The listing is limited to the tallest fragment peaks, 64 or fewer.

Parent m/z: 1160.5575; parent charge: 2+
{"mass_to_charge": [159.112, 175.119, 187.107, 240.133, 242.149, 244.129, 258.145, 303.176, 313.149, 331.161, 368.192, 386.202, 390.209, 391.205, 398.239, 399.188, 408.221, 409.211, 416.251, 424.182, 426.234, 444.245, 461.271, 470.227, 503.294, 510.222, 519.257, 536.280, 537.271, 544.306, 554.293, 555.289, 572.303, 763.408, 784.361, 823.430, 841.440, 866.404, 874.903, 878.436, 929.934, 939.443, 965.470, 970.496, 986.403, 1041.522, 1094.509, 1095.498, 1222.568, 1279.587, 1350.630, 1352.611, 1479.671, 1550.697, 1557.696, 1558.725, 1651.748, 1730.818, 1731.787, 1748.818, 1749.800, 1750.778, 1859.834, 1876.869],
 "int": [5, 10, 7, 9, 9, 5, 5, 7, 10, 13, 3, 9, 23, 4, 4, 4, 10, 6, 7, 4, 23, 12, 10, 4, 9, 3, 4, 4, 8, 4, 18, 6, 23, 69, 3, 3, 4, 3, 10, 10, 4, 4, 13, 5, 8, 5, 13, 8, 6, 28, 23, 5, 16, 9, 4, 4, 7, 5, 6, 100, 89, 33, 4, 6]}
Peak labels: 175.119 (y1 +R), 303.176 (y2 +Q), 390.209 (y3 +S), 503.294 (y4 +L), 763.408 (y6 +PY), 878.436 (y7 +D), 965.470 (y8 +S), 1094.509 (y9 +E), 1222.568 (y10 +Q), 1279.587 (y11 +G), 1350.630 (y12 +A), 1479.671 (y13 +E), 1550.697 (y14 +A), 1651.748 (y15 +T), 1748.818 (y16 +P), 874.903 (y16²⁺), 1876.869 (y17 +Q), 187.107 (b2 +SV), 244.129 (b3 +G), 331.161 (b4 +S), 444.245 (b5 +L), 572.303 (b6 +Q), 841.440 (b9 +PTA), 1041.522 (b11 +EA), 1557.696 (b16), 1731.787 (y16-NH3), 1859.834 (y17-NH3), 929.934 (y17-H2O²⁺), 313.149 (b4-H2O), 426.234 (b5-H2O), 554.293 (b6-H2O), 823.430 (b9-H2O), 159.112 (a2), 416.251 (a5), 544.306 (a6), 240.133 (int(GSL-H2O)), 242.149 (int(LQ)), 258.145 (int(GSL)), 386.202 (int(GSLQ)), 399.188 (int(PTAE)), 470.227 (int(PTAEA))
Peptide: SVGSLQPTAEAGQESDPYLSQR
Certainty: high
Other possibilities: n/a
Mods: none
Mass error: +1.1 ppm
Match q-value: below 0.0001
Measured neutral mass: 2319.100 Da
Order not fixed by the main ion series: S1-V2, P17-Y18

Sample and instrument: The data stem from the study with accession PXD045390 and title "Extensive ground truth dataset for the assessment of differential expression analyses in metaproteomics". Proteins were digested with trypsin. The fragmentation method was HCD, and the measurements were made on Orbitrap Exploris 480.